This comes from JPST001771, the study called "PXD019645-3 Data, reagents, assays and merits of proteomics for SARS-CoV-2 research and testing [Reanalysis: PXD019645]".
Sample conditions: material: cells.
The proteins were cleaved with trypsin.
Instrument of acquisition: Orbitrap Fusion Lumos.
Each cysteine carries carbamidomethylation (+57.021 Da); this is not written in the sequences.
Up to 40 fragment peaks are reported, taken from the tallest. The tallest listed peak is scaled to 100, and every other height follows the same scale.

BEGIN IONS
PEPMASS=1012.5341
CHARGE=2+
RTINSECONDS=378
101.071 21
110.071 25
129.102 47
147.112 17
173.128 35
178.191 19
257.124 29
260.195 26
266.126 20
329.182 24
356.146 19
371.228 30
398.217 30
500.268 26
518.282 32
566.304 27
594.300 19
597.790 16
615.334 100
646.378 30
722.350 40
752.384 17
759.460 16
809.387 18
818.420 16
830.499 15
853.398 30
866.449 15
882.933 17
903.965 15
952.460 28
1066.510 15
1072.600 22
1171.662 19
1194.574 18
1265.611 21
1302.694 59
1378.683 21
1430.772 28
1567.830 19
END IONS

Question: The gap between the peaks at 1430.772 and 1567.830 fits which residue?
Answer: The residue mass of histidine (H) is 137.059, which matches the gap of 137.058.

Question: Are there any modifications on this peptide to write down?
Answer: Negative.

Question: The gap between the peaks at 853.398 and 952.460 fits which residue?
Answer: The match is valine (V): gap 99.062, residue mass 99.068.

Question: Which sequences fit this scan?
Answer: TVQQHQMVNQALKEEIK - confident

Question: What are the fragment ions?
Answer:
- 101.071: Q immonium
- 110.071: H immonium
- 129.102: y1-H2O
- 147.112: y1
- 173.128: a2
- 257.124: int. QQ
- 260.195: y2
- 266.126: int. QH
- 329.182: b3
- 371.228: y3-H2O
- 500.268: y4-H2O
- 518.282: y4
- 566.304: a5
- 594.300: b5
- 597.790: b10++
- 646.378: y5
- 722.350: b6
- 759.460: y6
- 818.420: b14++
- 830.499: y7
- 853.398: b7
- 882.933: b15++
- 903.965: y15-NH3++
- 952.460: b8
- 1066.510: b9
- 1072.600: y9
- 1171.662: y10
- 1194.574: b10
- 1265.611: b11
- 1302.694: y11
- 1378.683: b12
- 1430.772: y12
- 1567.830: y13

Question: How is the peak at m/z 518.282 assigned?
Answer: Ion: y4. m/z: 518.282. Corresponds to the last 4 residues (EEIK), charge 1+.

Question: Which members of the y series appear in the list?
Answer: y1, y2, y4, y5, y6, y7, y9, y10, y11, y12 and y13.